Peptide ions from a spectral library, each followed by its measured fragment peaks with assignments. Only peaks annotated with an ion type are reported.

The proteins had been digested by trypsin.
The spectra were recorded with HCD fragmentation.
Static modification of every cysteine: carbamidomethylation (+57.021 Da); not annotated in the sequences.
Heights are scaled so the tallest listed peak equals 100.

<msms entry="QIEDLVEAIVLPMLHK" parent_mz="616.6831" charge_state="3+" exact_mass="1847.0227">
<ms2>
<ion mz="185.165" intensity="15.7" ann="int. LV-CO"/>
<ion mz="201.087" intensity="4.8" ann="int. EA"/>
<ion mz="213.160" intensity="9.5" ann="int. LV"/>
<ion mz="214.155" intensity="17.9" ann="a2"/>
<ion mz="225.123" intensity="7.4" ann="b2-NH3"/>
<ion mz="227.067" intensity="4.4" ann="int. ED-H2O"/>
<ion mz="242.151" intensity="5.7" ann="b2"/>
<ion mz="245.077" intensity="12.1" ann="int. ED"/>
<ion mz="251.152" intensity="6.7" ann="int. LH"/>
<ion mz="266.162" intensity="14.0" ann="y2-H2O"/>
<ion mz="284.171" intensity="29.1" ann="y2"/>
<ion mz="300.157" intensity="7.0" ann="int. VEA"/>
<ion mz="313.179" intensity="12.5" ann="y5 2+"/>
<ion mz="314.171" intensity="4.0" ann="int. EAI"/>
<ion mz="342.185" intensity="6.7" ann="int. LPM"/>
<ion mz="354.164" intensity="4.6" ann="b3-NH3"/>
<ion mz="358.162" intensity="12.9" ann="int. IED"/>
<ion mz="369.721" intensity="4.7" ann="y6 2+"/>
<ion mz="397.257" intensity="10.1" ann="y3"/>
<ion mz="413.239" intensity="7.2" ann="int. LVEA"/>
<ion mz="457.229" intensity="5.0" ann="int. EDLV"/>
<ion mz="468.209" intensity="7.8" ann="b4-H2O"/>
<ion mz="469.195" intensity="15.1" ann="b4-NH3"/>
<ion mz="479.244" intensity="13.6" ann="int. PMLH"/>
<ion mz="486.222" intensity="8.0" ann="b4"/>
<ion mz="571.311" intensity="3.7" ann="a5"/>
<ion mz="581.294" intensity="13.1" ann="b5-H2O"/>
<ion mz="582.284" intensity="9.2" ann="b5-NH3"/>
<ion mz="599.303" intensity="12.7" ann="b5"/>
<ion mz="625.350" intensity="100.0" ann="y5"/>
<ion mz="680.362" intensity="8.9" ann="b6-H2O"/>
<ion mz="698.373" intensity="11.6" ann="b6"/>
<ion mz="738.435" intensity="41.1" ann="y6"/>
<ion mz="809.407" intensity="14.5" ann="b7-H2O"/>
<ion mz="827.415" intensity="13.5" ann="b7"/>
<ion mz="837.503" intensity="51.5" ann="y7"/>
<ion mz="880.443" intensity="23.3" ann="b8-H2O"/>
<ion mz="898.454" intensity="19.7" ann="b8"/>
<ion mz="950.587" intensity="16.3" ann="y8"/>
<ion mz="993.528" intensity="9.1" ann="b9-H2O"/>
<ion mz="1011.543" intensity="3.8" ann="b9"/>
<ion mz="1021.625" intensity="14.2" ann="y9"/>
<ion mz="1092.590" intensity="3.9" ann="b10-H2O"/>
<ion mz="1150.666" intensity="11.7" ann="y10"/>
</ms2>
</msms>
Confidence: 0.99